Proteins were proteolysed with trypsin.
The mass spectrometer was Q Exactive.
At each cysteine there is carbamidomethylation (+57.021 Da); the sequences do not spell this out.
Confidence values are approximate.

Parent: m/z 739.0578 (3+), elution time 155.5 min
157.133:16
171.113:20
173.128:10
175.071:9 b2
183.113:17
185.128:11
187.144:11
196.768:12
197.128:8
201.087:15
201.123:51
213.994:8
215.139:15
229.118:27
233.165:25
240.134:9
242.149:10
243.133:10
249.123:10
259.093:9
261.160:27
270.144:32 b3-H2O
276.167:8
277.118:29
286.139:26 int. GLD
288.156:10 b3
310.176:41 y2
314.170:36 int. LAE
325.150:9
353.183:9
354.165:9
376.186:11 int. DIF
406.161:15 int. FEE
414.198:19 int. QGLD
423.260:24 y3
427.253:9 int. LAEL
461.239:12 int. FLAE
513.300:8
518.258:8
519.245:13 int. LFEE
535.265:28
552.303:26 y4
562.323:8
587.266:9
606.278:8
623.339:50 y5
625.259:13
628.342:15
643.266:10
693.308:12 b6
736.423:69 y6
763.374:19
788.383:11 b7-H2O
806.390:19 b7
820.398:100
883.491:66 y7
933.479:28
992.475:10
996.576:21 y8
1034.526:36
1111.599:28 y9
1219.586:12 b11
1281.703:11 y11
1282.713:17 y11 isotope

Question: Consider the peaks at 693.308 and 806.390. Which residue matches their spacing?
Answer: They sit 113.082 apart, and that matches leucine or isoleucine (L/I) (residue mass 113.084).

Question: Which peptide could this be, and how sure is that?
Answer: SSLFEELQGLDIFLAELYK (prob. 99%)

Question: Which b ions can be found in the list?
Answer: b2, b3, b6, b7 and b11.

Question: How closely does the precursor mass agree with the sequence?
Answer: Calculated m/z: 739.0559; error: +2.5 ppm.

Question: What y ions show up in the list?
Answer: y2, y3, y4, y5, y6, y7, y8, y9 and y11.